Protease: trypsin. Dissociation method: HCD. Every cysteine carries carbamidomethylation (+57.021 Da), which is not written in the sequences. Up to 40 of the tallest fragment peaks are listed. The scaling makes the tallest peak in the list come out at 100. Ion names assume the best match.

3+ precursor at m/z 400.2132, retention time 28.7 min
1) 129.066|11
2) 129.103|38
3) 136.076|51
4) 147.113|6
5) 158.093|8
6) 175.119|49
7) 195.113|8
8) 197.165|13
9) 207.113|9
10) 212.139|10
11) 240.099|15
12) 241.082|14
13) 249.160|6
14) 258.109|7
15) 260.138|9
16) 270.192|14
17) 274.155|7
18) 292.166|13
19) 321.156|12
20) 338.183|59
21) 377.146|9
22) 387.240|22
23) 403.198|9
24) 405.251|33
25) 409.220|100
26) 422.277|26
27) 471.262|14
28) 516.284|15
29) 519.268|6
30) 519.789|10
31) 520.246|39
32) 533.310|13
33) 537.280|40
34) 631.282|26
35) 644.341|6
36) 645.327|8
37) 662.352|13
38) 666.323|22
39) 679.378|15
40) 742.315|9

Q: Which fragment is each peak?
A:
y1	175.119
y2	338.183
y3	409.220
y4	537.280
y5	666.323
b2	292.166
b3	405.251
b4	533.310
b5	662.352
y1-NH3	158.093
y2-NH3	321.156
y4-H2O	519.268
b2-H2O	274.155
b3-H2O	387.240
b4-NH3	516.284
b5-H2O	644.341
b5-NH3	645.327
QE-H2O internal	240.099
QE internal	258.109
immonium Y	136.076

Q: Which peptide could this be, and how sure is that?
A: KYLQEQAYR [near certain, 99%]